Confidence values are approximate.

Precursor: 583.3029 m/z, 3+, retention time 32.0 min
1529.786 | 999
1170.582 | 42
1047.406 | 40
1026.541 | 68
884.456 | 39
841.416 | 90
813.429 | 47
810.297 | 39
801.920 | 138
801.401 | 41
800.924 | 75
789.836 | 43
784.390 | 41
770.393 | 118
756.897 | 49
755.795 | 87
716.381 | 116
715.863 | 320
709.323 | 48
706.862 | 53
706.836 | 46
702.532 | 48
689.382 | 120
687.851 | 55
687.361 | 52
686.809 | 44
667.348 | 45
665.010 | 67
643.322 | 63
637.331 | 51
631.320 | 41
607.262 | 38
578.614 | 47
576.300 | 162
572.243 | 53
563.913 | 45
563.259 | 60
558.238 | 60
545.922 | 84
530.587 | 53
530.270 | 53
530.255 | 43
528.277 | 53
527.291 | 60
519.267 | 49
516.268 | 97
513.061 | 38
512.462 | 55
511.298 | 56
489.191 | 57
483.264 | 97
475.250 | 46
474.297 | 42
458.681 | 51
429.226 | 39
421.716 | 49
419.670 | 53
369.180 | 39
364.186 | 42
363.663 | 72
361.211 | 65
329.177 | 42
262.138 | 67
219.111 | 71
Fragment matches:
| m/z | ion |
|---|---|
| 262.138 | y2 +DK |
| 361.211 | y3 +V |
| 475.250 | y4 +N |
| 576.300 | y5 +T |
| 689.382 | y6 +I |
| 687.361 | y12^2 |
| 715.863 | y13^2 +G |
| 1529.786 | y14 +V |
| 800.924 | y15^2 +A |
| 219.111 | b2 +FA |
| 530.270 | b10^2 |
| 637.331 | b12^2 +IT |
| 801.401 | b15^2 +NVD |
| 706.862 | y13-H2O^2 |
| 756.897 | y14-NH3^2 |
| 421.716 | b8-H2O^2 |
Candidate: FAVGDRVDAQITNVDK [99%]
Modified residues: none
Theoretical neutral mass: 1746.8901 Da
Bonds covered: 10 of 15
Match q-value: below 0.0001
From protein: 30S ribosomal protein S1 (CCNA_03702, A0A0H3CCW5)
Position in protein: 506-521
Taxon: Caulobacter vibrioides
Neutral mass: 1746.887 Da

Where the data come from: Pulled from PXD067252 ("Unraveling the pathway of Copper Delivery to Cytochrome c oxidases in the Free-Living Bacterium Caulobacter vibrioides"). Taxon: Caulobacter vibrioides NA1000. Conditions of this sample: strain: NA1000; material: whole cells. Enzyme: trypsin. Acquired on timsTOF Pro.